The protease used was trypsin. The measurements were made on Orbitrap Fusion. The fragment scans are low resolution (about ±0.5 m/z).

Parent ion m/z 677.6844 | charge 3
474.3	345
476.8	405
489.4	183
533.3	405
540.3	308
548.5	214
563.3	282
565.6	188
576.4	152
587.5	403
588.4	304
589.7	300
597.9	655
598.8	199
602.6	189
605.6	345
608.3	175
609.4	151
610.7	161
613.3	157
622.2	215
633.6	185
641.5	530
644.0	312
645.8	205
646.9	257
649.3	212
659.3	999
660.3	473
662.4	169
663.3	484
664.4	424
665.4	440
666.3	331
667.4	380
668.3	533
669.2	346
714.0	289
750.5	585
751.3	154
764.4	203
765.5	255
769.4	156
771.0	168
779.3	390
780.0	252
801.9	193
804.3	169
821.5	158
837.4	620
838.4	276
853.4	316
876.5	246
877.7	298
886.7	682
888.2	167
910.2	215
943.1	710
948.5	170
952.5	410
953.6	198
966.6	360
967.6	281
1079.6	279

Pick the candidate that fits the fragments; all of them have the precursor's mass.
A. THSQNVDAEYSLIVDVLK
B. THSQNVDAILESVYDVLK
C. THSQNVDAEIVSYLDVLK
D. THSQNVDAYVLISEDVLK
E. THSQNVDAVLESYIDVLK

THSQNVDAVLESYIDVLK, candidate E.

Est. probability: 99%
Ion assignments: 943.1 (b17++); 886.7 (b16++); 597.9 (b11++); 837.4 (y7); 750.5 (y6); 641.5 (b12++); 952.5 (b9); 476.8 (b9++); 533.3 (b10++); 587.5 (y5); 779.3 (b14++); 667.4 (b6); 966.6 (y8); 474.3 (y4); 853.4 (b8); 540.3 (y9++); 714.0 (b13-H2O++); 967.6 (y8 isotope); 1079.6 (y9); 838.4 (y7 isotope); 649.3 (b6-H2O); 764.4 (b7-H2O); 953.6 (b9 isotope); 751.3 (y6 isotope)